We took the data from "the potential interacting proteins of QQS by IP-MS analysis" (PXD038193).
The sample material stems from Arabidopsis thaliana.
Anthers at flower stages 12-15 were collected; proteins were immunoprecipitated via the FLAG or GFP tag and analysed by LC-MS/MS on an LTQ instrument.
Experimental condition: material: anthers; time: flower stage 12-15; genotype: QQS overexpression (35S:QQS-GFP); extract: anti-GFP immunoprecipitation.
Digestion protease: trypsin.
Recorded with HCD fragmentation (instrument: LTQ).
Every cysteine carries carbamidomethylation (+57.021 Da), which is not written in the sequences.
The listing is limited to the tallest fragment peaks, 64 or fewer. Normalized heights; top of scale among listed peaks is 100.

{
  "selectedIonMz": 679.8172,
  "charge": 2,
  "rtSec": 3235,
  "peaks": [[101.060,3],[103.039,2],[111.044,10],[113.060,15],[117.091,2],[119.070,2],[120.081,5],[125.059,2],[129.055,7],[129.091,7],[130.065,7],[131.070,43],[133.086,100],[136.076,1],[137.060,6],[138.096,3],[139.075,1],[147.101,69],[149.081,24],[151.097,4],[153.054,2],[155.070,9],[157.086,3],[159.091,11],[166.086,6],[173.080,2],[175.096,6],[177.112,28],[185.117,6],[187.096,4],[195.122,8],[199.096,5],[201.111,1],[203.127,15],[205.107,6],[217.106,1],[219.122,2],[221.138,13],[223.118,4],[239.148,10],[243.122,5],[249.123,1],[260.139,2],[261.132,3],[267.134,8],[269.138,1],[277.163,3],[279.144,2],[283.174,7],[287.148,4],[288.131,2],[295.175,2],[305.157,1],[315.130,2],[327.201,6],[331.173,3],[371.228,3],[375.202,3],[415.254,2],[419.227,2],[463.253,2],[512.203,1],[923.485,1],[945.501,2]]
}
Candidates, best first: no confident match
Precursor neutral mass: 1357.620 Da